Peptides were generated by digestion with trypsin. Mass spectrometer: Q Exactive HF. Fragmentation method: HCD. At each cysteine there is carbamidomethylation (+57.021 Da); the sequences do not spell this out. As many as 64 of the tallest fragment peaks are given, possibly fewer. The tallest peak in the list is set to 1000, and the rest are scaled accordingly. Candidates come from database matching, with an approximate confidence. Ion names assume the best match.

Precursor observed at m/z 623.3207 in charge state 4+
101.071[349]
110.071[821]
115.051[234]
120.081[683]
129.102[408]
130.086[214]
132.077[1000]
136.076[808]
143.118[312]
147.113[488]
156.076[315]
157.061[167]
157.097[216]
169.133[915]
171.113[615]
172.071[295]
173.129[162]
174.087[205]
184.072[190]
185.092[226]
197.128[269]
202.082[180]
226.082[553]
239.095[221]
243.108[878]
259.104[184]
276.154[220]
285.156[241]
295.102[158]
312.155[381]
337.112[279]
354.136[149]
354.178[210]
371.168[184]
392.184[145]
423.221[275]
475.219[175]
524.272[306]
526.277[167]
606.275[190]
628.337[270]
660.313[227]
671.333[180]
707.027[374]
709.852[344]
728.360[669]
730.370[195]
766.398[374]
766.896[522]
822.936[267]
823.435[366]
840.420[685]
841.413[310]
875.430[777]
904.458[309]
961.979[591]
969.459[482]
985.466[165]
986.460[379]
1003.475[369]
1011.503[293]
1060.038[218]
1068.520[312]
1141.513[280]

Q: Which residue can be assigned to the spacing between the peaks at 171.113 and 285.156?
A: The observed gap, 114.043, agrees with the residue mass of asparagine (N), 114.043.

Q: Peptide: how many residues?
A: It contains 23 residues.

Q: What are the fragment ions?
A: [(147.113, "y1"), (628.337, "y6"), (840.420, "y8"), (969.459, "y9"), (1068.520, "y10"), (660.313, "y12²⁺"), (709.852, "y13²⁺"), (766.398, "y14²⁺"), (822.936, "y15²⁺"), (904.458, "y16²⁺"), (961.979, "y17²⁺"), (1011.503, "y18²⁺"), (1060.038, "y19²⁺"), (707.027, "y19³⁺"), (171.113, "b2"), (285.156, "b3"), (129.102, "y1-H2O"), (130.086, "y1-NH3"), (354.178, "b4-H2O"), (143.118, "a2"), (259.104, "internal-GNS"), (312.155, "internal-PVD"), (475.219, "internal-PVDY"), (110.071, "Imm-H"), (136.076, "Imm-Y"), (766.896, "y14²⁺ iso1"), (823.435, "y15²⁺ iso1")]

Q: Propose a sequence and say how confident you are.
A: IGNSPVDYIIVNHVEPDHSGSIK
Probability: 0.99

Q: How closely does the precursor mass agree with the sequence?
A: Calc. m/z 623.3210, error -0.5 ppm.

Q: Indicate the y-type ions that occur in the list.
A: y1, y6, y8, y9, y10, y12, y13, y14, y15, y16, y17, y18 and y19.

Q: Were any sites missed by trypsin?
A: None.